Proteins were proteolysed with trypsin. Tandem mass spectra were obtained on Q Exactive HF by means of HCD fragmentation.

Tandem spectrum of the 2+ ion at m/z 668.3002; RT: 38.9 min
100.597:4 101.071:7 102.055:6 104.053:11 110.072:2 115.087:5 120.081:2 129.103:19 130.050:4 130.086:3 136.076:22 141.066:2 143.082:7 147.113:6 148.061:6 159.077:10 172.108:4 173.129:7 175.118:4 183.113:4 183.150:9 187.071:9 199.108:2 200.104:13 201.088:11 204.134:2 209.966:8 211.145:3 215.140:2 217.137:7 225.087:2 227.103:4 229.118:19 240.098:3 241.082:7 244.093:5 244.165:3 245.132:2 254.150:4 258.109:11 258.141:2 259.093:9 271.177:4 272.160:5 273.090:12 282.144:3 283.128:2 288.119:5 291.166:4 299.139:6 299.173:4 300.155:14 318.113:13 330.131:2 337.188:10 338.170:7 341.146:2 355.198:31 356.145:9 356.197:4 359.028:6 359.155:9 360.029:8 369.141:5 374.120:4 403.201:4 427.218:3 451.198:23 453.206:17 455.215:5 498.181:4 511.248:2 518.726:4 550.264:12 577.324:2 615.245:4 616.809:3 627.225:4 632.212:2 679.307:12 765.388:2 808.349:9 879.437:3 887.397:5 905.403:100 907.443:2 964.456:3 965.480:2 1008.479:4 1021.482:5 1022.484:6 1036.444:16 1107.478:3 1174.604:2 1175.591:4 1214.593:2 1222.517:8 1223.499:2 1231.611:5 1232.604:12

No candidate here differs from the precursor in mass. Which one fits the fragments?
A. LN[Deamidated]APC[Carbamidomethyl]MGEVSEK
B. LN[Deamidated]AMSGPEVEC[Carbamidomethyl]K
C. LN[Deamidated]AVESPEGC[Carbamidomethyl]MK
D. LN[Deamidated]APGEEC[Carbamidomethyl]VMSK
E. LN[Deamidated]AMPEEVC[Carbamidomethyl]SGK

The peptide is LN[Deamidated]AMPEEVC[Carbamidomethyl]SGK (E). Matched b and y ions stand at 7 for A, 9 for B, 7 for C, 7 for D and 15 for E.

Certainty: 99%
Interpreted peaks: imm(E) 102.055 | imm(M) 104.053 | y1-H2O 129.103 | y1-NH3 130.086 | y1 147.113 | y2 204.134 | b2 229.118 | a3 272.160 | b3-H2O 282.144 | b3-NH3 283.128 | y3 291.166 | b3 300.155 | internal N[Deamidated]AM 318.113 | internal PEE 356.145 | y4 451.198 | y8 2+ 453.206 | internal PEEV 455.215 | y9 2+ 518.726 | y5 550.264 | internal PEEVC[Carbamidomethyl] 615.245 | y6 679.307 | y7 808.349 | y8-H2O 887.397 | y8 905.403 | y9 1036.444 | y10 1107.478 | y11 1222.517